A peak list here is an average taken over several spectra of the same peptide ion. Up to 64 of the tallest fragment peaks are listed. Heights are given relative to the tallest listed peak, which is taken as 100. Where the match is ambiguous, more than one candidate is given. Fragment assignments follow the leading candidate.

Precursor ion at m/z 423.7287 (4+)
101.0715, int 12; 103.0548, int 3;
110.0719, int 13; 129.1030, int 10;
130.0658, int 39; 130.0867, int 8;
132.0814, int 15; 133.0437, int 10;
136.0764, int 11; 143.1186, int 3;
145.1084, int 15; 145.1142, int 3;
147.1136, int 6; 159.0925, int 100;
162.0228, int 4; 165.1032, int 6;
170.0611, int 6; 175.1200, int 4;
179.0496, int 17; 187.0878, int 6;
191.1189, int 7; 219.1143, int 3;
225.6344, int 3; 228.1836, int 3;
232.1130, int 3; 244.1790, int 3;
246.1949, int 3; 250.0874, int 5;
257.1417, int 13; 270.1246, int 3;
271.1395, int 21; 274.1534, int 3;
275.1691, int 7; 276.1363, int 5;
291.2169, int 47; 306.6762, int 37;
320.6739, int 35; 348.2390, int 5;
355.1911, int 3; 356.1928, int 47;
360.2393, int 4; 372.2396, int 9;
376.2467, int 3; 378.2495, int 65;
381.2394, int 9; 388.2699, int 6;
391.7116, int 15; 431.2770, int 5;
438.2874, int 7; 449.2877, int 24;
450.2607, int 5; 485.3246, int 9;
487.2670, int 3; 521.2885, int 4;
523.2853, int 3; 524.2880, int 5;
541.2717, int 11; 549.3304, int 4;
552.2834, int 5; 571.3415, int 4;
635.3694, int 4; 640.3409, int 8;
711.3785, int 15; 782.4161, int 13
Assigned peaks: 291.22 -> y_1 | 378.25 -> y_2 | 449.29 -> y_3 | 635.37 -> y_4 | 244.18 -> b_1 | 381.24 -> b_2 | 541.27 -> b_3 | 271.14 -> b_3(2+) | 640.34 -> b_4 | 320.67 -> b_4(2+) | 711.38 -> b_5 | 356.19 -> b_5(2+) | 782.42 -> b_6 | 391.71 -> b_6(2+) | 360.24 -> y_2-H2O | 431.28 -> y_3-H2O | 191.12 -> int AF-CO | 219.11 -> int AF | 276.14 -> int FQ | 101.07 -> immonium Q | 110.07 -> immonium H | 133.04 -> immonium C(cam) | 159.09 -> immonium W | 145.11 -> intact tag
Top hit: (itraq4)-VHC(cam)VAAFQWASK(itraq4)
Confidence: confident
Molecular formula: C72[13C]6H118N20[15N]2O18S | Matched intensity: 62% | Backbone bonds with an ion: 10 of 11 | Residues the ladder does not order: F7-Q8

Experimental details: The sample is from Plasmodium falciparum. Fragmentation method: HCD.